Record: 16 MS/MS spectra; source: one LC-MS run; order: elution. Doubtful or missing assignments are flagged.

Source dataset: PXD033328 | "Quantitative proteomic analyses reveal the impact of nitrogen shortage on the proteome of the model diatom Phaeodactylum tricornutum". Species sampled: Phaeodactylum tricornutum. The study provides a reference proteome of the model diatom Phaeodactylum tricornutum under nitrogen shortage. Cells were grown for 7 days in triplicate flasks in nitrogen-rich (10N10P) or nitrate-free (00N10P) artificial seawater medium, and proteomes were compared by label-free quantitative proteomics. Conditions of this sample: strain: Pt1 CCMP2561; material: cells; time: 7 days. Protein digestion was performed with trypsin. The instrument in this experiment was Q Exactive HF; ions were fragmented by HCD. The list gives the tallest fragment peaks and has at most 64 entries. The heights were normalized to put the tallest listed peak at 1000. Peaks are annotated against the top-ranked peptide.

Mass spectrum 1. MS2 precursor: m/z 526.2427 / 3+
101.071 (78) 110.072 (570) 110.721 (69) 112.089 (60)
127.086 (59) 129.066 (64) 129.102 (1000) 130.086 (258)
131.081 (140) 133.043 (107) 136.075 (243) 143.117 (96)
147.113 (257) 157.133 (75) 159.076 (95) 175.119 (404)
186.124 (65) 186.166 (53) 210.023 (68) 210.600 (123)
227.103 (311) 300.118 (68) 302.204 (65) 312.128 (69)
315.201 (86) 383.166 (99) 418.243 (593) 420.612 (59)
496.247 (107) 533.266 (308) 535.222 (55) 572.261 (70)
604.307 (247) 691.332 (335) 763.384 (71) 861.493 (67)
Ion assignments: 175.119 = y1 +R, 418.243 = y4 +GSV, 533.266 = y5 +D, 604.307 = y6 +A, 691.332 = y7 +S, 312.128 = b3 +SSH, 383.166 = b4 +A, 496.247 = b5 +L, 131.081 = AS-CO internal, 159.076 = AS internal, 110.072 = imm(H), 133.043 = imm(C(cam))
Best match: SSHALC[Carbamidomethyl]ASASADGSVR with an M+1 precursor 99%
PTMs: carbamidomethylation on C6
Calculated mass: 1574.7107 Da
Intensity explained: 47%
Cleavages seen: 8 of 15
Neutral mass: 1575.706 Da (M+1 peak)

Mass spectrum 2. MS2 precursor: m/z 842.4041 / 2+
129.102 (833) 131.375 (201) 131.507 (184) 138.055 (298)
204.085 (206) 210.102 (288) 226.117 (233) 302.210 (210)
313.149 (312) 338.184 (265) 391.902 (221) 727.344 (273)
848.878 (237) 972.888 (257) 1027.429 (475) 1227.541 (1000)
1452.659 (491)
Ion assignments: 338.184 = y2 +YR, 1027.429 = y8, 1227.541 = y10 +SI, 1452.659 = y12 +PQ, 313.149 = PQS internal
Best match: TKPQSISEEQSEYR with an M+2 precursor 85%
PTMs: none
Calculated mass: 1680.7955 Da
Intensity explained: 42%
Cleavages seen: 4 of 13
Neutral mass: 1682.794 Da (M+2 peak)

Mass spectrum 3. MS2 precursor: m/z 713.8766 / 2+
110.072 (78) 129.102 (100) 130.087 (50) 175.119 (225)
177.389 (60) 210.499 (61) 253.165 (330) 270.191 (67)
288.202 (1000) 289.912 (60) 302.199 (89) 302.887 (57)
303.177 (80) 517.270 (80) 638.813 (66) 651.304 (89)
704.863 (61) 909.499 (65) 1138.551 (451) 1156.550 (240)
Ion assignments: 175.119 = y1 +R, 288.202 = y2 +I, 517.270 = y5 +GGD, 1156.550 = y11, 270.191 = b2 +IR, 1138.551 = b11, 253.165 = b2-NH3, 704.863 = precursor-NH3(2+)
Best match: IRPAVQEDGGDIR with an M+1 precursor 90%
PTMs: none
Calculated mass: 1424.7372 Da
Intensity explained: 74%
Cleavages seen: 4 of 12
Neutral mass: 1425.739 Da (M+1 peak)

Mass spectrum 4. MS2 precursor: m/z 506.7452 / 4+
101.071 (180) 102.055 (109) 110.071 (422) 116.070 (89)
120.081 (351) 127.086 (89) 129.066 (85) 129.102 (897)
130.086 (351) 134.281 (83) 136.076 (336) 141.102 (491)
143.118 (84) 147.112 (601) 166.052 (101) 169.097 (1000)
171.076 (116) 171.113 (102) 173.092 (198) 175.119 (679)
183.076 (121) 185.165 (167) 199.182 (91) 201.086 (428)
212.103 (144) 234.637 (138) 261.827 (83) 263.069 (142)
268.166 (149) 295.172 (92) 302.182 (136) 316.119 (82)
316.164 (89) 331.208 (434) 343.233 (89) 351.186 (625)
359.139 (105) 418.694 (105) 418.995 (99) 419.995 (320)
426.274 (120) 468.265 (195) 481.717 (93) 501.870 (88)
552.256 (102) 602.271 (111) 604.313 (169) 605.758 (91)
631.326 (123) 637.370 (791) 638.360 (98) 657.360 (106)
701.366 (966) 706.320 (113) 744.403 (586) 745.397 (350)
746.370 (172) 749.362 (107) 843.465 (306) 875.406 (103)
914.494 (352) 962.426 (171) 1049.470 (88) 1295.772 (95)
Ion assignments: 175.119 = y1 +R, 331.208 = y3 +GV, 468.265 = y4 +H, 234.637 = y4(2+), 631.326 = y5 +Y, 316.164 = y5(2+), 746.370 = y6 +D, 875.406 = y7 +E, 962.426 = y8 +S, 481.717 = y8(2+), 1049.470 = y9 +S, 745.397 = b6, 101.071 = imm(Q), 102.055 = imm(E), 110.071 = imm(H), 136.076 = imm(Y)
Best match: LKDM[Oxidation]LQQTSSEDYHGVR with an M+1 precursor 99%
PTMs: oxidation on M4
Calculated mass: 2021.9477 Da
Intensity explained: 24%
Cleavages seen: 9 of 16
Neutral mass: 2022.952 Da (M+1 peak)

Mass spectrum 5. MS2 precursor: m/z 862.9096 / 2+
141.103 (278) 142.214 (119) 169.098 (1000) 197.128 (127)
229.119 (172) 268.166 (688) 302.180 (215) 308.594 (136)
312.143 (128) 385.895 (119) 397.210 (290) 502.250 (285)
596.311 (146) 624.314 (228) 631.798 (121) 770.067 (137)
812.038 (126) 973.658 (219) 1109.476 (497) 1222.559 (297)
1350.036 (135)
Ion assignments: 502.250 = y5, 624.314 = b6, 1109.476 = b10, 1222.559 = b11 +I, 197.128 = b2-H2O, 596.311 = a6, 268.166 = PAV internal, 397.210 = PAVE internal
Best match: LTGQSHPNNC[Carbamidomethyl]IPAVES with an M+1 precursor 60%
Neutral mass: 1723.805 Da (M+1 peak)

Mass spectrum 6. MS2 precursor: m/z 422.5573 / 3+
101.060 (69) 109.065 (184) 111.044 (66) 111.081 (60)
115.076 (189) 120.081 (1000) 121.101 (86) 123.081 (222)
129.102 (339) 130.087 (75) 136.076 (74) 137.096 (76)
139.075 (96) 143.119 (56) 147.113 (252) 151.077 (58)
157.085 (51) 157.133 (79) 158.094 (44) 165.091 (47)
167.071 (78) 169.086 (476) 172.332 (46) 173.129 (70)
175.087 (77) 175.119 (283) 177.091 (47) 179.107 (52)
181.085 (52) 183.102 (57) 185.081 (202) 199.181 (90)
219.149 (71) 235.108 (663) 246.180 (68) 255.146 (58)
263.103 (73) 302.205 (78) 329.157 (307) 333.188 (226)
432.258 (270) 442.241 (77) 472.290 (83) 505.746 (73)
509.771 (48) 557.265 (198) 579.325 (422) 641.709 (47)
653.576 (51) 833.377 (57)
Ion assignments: 147.113 = y1 +K, 246.180 = y2 +V, 173.129 = y3(2+) +V, 329.157 = b3 +RGD, 442.241 = b4 +I, 557.265 = b5 +D, 833.377 = b7 +FE, 129.102 = y1-H2O, 130.087 = y1-NH3, 120.081 = imm(F)
Best match: RGDIDFESVVK with an M+1 precursor 99%
PTMs: none
Calculated mass: 1263.6459 Da
Intensity explained: 32%
Cleavages seen: 7 of 10
Neutral mass: 1264.650 Da (M+1 peak)

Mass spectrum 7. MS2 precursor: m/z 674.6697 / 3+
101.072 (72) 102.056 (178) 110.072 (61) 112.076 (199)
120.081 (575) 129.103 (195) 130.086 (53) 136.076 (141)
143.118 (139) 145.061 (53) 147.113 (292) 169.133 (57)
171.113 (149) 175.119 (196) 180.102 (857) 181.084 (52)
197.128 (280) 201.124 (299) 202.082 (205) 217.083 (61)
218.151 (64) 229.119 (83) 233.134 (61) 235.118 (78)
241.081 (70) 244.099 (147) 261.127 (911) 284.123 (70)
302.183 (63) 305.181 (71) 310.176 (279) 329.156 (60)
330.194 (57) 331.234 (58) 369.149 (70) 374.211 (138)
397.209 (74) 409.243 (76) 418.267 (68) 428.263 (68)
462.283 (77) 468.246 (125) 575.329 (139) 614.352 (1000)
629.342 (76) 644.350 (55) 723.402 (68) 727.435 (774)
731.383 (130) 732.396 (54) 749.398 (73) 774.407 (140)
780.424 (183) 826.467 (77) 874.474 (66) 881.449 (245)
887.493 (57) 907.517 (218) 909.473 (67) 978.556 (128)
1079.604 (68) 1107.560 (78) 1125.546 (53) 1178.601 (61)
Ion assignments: 147.113 = y1 +K, 310.176 = y2 +Y, 409.243 = y3 +V, 305.181 = y5(2+) +SI, 723.402 = y7 +GG, 780.424 = y8 +G, 909.473 = y9 +E, 1125.546 = y11 +SE, 235.118 = b2 +HP, 575.329 = b5 +IIN, 749.398 = b7 +SS, 129.103 = y1-H2O, 130.086 = y1-NH3, 330.194 = b3-H2O, 644.350 = b6-H2O, 731.383 = b7-H2O, 202.082 = GGS internal, 102.056 = imm(E), 110.072 = imm(H), 120.081 = imm(F), 136.076 = imm(Y)
Best match: HPIINSSFSEEGGGSIVYK with an M+1 precursor 99%
PTMs: none
Calculated mass: 2019.9902 Da
Intensity explained: 28%
Cleavages seen: 11 of 18
Neutral mass: 2020.987 Da (M+1 peak)

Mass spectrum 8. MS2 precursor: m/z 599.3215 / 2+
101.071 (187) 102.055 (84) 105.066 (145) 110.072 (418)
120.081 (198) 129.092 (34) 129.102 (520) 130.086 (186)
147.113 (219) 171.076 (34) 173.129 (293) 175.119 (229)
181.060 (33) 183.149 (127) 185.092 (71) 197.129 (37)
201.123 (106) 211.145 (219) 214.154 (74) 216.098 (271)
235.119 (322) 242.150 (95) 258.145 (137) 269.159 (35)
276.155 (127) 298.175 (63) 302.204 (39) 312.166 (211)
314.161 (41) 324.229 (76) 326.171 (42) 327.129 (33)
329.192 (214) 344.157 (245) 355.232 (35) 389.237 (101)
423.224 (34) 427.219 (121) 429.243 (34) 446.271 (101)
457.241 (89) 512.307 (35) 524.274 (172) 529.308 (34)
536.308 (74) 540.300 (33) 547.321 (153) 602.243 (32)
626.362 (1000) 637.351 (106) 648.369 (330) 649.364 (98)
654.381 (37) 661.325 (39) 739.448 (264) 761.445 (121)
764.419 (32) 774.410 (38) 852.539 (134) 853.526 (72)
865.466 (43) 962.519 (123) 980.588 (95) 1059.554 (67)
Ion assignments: 147.113 = y1 +K, 276.155 = y2 +E, 423.224 = y3 +F, 536.308 = y4 +I, 326.171 = y5(2+) +D, 764.419 = y6 +L, 865.466 = y7 +T, 962.519 = y8 +P, 235.119 = b2 +HP, 661.325 = b6, 774.410 = b7 +I, 129.102 = y1-H2O, 130.086 = y1-NH3, 258.145 = y2-H2O, 314.161 = b3-H2O, 427.219 = PTLD internal, 524.274 = PPTLD internal, 540.300 = PTLDI internal, 637.351 = PPTLDI internal, 102.055 = imm(E), 110.072 = imm(H), 120.081 = imm(F)
Best match: HPPTLDIFEK with an M+1 precursor 99%
PTMs: none
Calculated mass: 1195.6237 Da
Intensity explained: 35%
Cleavages seen: 8 of 9
Neutral mass: 1196.628 Da (M+1 peak)

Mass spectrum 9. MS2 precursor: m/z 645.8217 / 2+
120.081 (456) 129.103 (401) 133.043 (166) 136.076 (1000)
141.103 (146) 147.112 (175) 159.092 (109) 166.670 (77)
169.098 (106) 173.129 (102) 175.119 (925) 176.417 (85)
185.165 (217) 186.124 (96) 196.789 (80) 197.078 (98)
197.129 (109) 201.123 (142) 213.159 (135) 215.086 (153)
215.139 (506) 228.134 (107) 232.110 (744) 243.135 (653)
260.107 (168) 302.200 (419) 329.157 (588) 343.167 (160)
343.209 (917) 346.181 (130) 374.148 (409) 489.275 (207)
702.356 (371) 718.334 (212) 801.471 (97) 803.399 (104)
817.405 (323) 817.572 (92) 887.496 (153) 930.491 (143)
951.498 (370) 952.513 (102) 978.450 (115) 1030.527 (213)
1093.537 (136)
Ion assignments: 175.119 = y1 +R, 343.209 = y3 +PA, 702.356 = y6 +PFD, 803.399 = y7 +T, 1030.527 = y9 +NL, 260.107 = b2 +C[Carbamidomethyl]V, 374.148 = b3 +N, 343.167 = y6-NH3(2+), 133.043 = a1, 232.110 = a2, 120.081 = imm(F)
Best match: C[Carbamidomethyl]VNLTPFDPAR with an M+1 precursor 99%
PTMs: carbamidomethylation on C1
Calculated mass: 1288.6234 Da
Intensity explained: 38%
Cleavages seen: 6 of 10
Neutral mass: 1289.629 Da (M+1 peak)

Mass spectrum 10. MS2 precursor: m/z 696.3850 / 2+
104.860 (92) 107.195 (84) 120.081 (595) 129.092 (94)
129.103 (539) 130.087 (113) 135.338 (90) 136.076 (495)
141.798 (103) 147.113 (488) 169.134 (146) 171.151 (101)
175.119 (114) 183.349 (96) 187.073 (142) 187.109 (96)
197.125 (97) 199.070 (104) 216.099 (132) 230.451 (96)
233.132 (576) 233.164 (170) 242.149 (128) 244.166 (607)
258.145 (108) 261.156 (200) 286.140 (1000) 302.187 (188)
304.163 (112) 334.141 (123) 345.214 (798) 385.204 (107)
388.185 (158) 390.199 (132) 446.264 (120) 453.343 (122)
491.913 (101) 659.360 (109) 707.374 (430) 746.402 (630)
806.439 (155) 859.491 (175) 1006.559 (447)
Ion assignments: 147.113 = y1 +K, 345.214 = y3 +PT, 446.264 = y4 +T, 746.402 = y7 +SVN, 859.491 = y8 +I, 1006.559 = y9 +F, 187.073 = b2 +AD, 286.140 = b3 +V, 385.204 = b4 +V, 129.103 = y1-H2O, 130.087 = y1-NH3, 258.145 = a3, 187.109 = SV internal, 216.099 = NT internal, 120.081 = imm(F)
Best match: ADVVFISVNTPTK with an M+1 precursor 99%
PTMs: none
Calculated mass: 1389.7504 Da
Intensity explained: 52%
Cleavages seen: 8 of 12
Neutral mass: 1390.755 Da (M+1 peak)

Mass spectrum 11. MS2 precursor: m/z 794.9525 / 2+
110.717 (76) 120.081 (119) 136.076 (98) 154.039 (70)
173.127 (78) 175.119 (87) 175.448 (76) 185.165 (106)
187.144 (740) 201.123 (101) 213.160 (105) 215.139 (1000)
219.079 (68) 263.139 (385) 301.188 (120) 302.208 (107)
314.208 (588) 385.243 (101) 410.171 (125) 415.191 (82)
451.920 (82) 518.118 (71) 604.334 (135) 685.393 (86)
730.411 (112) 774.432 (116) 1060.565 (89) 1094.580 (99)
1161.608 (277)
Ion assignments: 604.334 = y6, 774.432 = y8 +GL, 1060.565 = y12, 1161.608 = y13 +T, 215.139 = b2 +TI, 314.208 = b3 +V, 201.123 = y2-NH3, 187.144 = a2, 185.165 = IV-CO internal, 213.160 = IV internal
Best match: TIVITGGTAGLGLESAK with an M+1 precursor 90%
PTMs: none
Calculated mass: 1586.8879 Da
Intensity explained: 61%
Cleavages seen: 6 of 16
Neutral mass: 1587.890 Da (M+1 peak)

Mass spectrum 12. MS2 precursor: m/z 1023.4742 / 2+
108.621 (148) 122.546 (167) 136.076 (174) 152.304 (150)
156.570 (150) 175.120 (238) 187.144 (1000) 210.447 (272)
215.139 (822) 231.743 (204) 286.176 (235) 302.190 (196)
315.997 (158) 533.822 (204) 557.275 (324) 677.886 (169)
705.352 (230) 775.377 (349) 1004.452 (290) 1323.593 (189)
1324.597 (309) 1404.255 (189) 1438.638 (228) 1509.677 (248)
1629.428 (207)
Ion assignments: 175.120 = y1 +R, 557.275 = y5, 775.377 = y7 +AF, 1004.452 = y9 +ND, 1323.593 = y12 +GYV, 1438.638 = y13 +D, 1509.677 = y14 +A, 215.139 = b2 +TL, 286.176 = b3 +A, 187.144 = a2, 136.076 = imm(Y), 1324.597 = y12 M+1
Best match: TLASYADGYVNDAFGTSHR with an M+1 precursor 99%
PTMs: none
Calculated mass: 2043.9286 Da
Intensity explained: 64%
Cleavages seen: 9 of 18
Neutral mass: 2044.934 Da (M+1 peak)

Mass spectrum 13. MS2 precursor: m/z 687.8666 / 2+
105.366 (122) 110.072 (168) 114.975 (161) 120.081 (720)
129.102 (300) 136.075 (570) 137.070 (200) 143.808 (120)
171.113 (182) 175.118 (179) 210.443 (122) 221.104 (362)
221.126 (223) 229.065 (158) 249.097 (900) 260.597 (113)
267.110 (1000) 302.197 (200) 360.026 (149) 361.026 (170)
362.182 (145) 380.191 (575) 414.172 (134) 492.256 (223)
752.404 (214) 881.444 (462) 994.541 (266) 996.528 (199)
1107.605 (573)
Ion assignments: 175.118 = y1 +R, 492.256 = y4 +PYG, 752.404 = y6 +FL, 881.444 = y7 +E, 994.541 = y8 +L, 1107.605 = y9 +I, 267.110 = b2 +EH, 380.191 = b3 +I, 249.097 = b2-H2O, 362.182 = b3-H2O, 110.072 = imm(H), 120.081 = imm(F), 136.075 = imm(Y)
Best match: EHILEFLPYGR with an M+1 precursor 99%
PTMs: none
Calculated mass: 1372.7139 Da
Intensity explained: 67%
Cleavages seen: 6 of 10
Neutral mass: 1373.719 Da (M+1 peak)

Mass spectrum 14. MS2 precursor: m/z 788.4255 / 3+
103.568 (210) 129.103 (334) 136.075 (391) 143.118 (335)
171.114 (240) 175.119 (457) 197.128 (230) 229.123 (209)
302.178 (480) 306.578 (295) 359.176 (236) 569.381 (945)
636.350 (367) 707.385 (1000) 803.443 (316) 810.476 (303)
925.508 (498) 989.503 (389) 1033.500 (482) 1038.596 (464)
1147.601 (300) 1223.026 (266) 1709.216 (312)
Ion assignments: 175.119 = y1 +R, 569.381 = y5, 803.443 = y7 +SM[Oxidation], 989.503 = y9 +DA, 171.114 = b2 +GI, 636.350 = b6, 707.385 = b7 +A, 1033.500 = b10 +PND, 925.508 = y9-CH4SO, 1038.596 = y10-CH4SO, 143.118 = a2, 197.128 = PV internal
Best match: GITNLHAPNDIIIDASM[Oxidation]PVVVR with an M+2 precursor 90%
PTMs: oxidation on M17
Calculated mass: 2360.2522 Da
Intensity explained: 63%
Cleavages seen: 8 of 21
Neutral mass: 2362.255 Da (M+2 peak)

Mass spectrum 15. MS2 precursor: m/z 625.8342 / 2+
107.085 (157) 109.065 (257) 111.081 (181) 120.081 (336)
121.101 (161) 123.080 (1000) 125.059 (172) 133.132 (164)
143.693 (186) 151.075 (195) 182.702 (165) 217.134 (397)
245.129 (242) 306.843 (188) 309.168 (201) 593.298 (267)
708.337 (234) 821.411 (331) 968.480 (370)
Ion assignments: 593.298 = y5, 708.337 = y6 +D, 821.411 = y7 +L, 968.480 = y8 +F, 120.081 = imm(F)
Best match: ALPFLDGDVFR with an M+1 precursor 90%
PTMs: none
Calculated mass: 1248.6503 Da
Intensity explained: 30%
Cleavages seen: 4 of 10
Neutral mass: 1249.654 Da (M+1 peak)

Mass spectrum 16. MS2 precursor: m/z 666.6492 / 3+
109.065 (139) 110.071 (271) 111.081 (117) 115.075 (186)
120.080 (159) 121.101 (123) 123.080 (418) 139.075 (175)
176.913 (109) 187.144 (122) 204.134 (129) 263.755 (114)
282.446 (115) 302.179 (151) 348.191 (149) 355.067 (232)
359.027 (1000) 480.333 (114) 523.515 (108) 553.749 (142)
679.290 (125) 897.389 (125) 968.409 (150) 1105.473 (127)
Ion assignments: 204.134 = y2 +GK, 348.191 = y4 +GS, 679.290 = y7 +DTD, 897.389 = y9 +FA, 1105.473 = y11 +HA, 110.071 = imm(H), 120.080 = imm(F)
Best match: ETTLAEFVHAFADTDGSGK with an M+2 precursor 90%
PTMs: none
Calculated mass: 1994.9222 Da
Intensity explained: 24%
Cleavages seen: 5 of 18
Neutral mass: 1996.926 Da (M+2 peak)